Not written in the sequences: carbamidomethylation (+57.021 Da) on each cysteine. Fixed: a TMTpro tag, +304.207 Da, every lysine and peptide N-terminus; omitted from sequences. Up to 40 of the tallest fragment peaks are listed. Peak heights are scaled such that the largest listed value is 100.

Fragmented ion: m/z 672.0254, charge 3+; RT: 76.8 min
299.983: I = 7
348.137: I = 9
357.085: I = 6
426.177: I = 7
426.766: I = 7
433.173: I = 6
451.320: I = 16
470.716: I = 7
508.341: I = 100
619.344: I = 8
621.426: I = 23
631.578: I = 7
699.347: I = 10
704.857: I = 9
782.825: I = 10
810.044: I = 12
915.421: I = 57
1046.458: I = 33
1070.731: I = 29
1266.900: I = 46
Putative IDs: {"CYADTMFSLLGK": "confident, 99%"}
Chemical formula: C78[13C]14H146N16[15N]4O25S2
Theoretical neutral mass: 2013.0561 Da
Share of listed intensity explained: 59%
Cleavages seen: 6 of 11
Taxon: Homo sapiens
Assignments:
* 451.320 = y1
* 508.341 = y2
* 621.426 = y3
* 699.347 = b3
* 915.421 = b5
* 1046.458 = b6

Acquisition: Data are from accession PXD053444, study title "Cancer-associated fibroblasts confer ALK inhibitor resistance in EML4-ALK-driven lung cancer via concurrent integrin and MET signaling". Species sampled: Homo sapiens. Urea lysis, reduction/alkylation, Lys-C digestion, TMTpro 16-plex labelling, pooling, high-pH reversed-phase fractionation into 24 concatenated fractions; nanoLC C18 120-min gradient, Q Exactive HF-X, top-20 DDA. Sample conditions: run type: fraction series; extract: whole proteome (no phospho-enrichment); tmt channels: vehicle (DMSO) or ALK inhibitor (AL1), monoculture or coculture with fibroblasts, 4 replicates each; fraction: 03.